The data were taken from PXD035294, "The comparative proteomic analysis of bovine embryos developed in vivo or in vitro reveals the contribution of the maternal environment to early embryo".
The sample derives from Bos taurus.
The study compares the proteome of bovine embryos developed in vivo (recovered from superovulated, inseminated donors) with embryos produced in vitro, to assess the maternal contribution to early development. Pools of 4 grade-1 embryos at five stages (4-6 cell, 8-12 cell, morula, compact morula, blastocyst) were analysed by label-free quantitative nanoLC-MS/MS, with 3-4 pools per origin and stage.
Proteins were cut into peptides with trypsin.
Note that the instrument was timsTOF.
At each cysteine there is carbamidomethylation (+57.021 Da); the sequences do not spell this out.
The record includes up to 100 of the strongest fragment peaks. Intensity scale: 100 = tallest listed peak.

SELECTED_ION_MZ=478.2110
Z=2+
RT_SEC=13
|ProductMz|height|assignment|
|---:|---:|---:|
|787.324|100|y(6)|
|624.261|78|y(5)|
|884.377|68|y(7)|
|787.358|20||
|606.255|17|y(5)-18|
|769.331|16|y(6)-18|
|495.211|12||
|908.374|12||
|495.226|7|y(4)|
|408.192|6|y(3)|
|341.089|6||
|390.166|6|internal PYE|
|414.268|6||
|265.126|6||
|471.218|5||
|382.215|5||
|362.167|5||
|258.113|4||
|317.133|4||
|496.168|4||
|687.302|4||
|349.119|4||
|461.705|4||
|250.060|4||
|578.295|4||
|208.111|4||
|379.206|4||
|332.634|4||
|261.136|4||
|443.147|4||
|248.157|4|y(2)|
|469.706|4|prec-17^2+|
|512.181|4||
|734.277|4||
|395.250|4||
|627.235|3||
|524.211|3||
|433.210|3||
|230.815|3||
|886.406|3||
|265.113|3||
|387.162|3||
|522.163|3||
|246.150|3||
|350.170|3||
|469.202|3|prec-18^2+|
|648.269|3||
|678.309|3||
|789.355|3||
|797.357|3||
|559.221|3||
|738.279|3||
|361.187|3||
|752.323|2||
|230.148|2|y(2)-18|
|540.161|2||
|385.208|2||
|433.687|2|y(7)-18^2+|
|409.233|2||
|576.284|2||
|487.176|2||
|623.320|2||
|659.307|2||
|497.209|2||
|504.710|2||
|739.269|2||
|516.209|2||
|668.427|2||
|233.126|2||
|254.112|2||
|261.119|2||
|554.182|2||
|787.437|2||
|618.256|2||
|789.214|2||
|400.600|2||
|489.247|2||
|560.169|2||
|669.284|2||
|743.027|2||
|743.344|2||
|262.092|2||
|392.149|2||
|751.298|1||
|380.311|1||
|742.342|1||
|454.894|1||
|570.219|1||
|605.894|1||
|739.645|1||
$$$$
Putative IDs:
1. APYESCTK (prob. 99%)
Mods: only the fixed ones
Error: -4.4 ppm
Share of listed intensity explained: 55%
Protein match: Zona pellucida sperm-binding protein 2 (ZP2, Q9BH10)
Species: Bos taurus
Precursor neutral mass: 954.407 Da
Order taken from the database: T7-K8